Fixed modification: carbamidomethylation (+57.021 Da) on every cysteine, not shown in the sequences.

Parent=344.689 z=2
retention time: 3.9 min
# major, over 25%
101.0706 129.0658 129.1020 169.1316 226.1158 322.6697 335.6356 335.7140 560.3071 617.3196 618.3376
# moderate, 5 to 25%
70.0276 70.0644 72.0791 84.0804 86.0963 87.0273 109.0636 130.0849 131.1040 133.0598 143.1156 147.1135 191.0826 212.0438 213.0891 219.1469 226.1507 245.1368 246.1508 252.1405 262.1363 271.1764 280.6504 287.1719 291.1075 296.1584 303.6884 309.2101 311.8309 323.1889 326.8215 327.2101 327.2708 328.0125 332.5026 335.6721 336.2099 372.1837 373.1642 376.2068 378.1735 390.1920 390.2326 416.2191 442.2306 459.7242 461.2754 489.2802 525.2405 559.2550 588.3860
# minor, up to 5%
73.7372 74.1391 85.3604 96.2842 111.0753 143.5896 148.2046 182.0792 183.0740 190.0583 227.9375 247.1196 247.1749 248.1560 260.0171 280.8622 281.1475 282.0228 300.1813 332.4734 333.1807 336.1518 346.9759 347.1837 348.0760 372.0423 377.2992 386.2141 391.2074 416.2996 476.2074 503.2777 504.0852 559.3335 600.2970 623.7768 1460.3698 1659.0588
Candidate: AGGLQDK
Estimated probability: 90%
Theoretical neutral mass: 687.3552 Da; Bond coverage: 6 of 6; Neutral mass: 687.363 Da
Marked peaks: 147.1135 y1 | 262.1363 y2 | 390.1920 y3 | 503.2777 y4 | 252.1405 y4^2+ | 560.3071 y5 | 280.6504 y5^2+ | 617.3196 y6 | 129.0658 b2 | 129.1020 y1-18 | 130.0849 y1-17 | 372.1837 y3-18 | 373.1642 y3-17 | 600.2970 y6-17 | 525.2405 b6-17 | 101.0706 a2 | 335.6721 parent-18^2+ | 84.0804 K-17 immonium | 86.0963 L/I immonium

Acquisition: Sample species: Morus alba. Enzyme used for proteolysis: trypsin. These are CID spectra acquired on 6550 iFunnel Q-TOF LC/MS.